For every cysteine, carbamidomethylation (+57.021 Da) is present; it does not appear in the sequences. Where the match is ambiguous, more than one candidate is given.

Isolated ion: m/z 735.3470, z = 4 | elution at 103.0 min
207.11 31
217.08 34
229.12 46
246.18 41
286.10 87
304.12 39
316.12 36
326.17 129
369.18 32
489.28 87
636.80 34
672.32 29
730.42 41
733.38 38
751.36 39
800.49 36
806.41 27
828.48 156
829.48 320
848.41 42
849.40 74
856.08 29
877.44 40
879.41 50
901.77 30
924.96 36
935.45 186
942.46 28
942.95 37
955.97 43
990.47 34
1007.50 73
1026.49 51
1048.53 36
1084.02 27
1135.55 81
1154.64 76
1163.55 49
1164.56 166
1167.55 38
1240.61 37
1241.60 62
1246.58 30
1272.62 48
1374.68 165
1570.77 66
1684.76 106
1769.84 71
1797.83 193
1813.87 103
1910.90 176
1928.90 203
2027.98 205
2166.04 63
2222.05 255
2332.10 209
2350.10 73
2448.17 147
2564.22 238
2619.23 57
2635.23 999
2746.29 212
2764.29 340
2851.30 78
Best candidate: SSEADVQGHVDGWINAHQQQFDGWVK (confidence 99%)
PTMs: none | Molecular formula: C129H184N38O42 | Theoretical neutral mass: 2937.3430 Da | Precursor error: +5.4 ppm | Share of listed intensity explained: 58% | Backbone bonds with an ion: 16 of 25
Peaks accounted for:
217.08	int. SE
246.18	y2
286.10	b3-H2O
304.12	b3
316.12	int. EAD
489.28	y4
636.80	y10^2+
672.32	y11^2+
955.97	y16-H2O^2+
990.47	y8-NH3
1007.50	y8
1135.55	y9
1272.62	y10
1570.77	y13
1813.87	y15
1910.90	y16-H2O
1928.90	y16
2027.98	y17
2222.05	y19
2332.10	y20-H2O
2350.10	y20
2564.22	y22
2635.23	y23
2746.29	y24-H2O
2764.29	y24
2851.30	y25
Probably co-isolated: MNRTILVPIDISDSELTQR (3+, m/z 734.39): y6 733.38, b7 828.48, y7 848.41, y8 935.45, y9 1048.53, y10 1163.55

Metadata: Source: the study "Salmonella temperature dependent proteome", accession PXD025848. The biological source of the sample is Salmonella enterica subsp. enterica serovar Typhimurium str. 14028S. Sample details: strain: 14028s (NCTC 12023); genotype: wild type; material: whole cell lysate; treatment: growth temperature 20 °C; medium: LB medium. Proteolysis: trypsin. Mass spectrometer used: Q Exactive.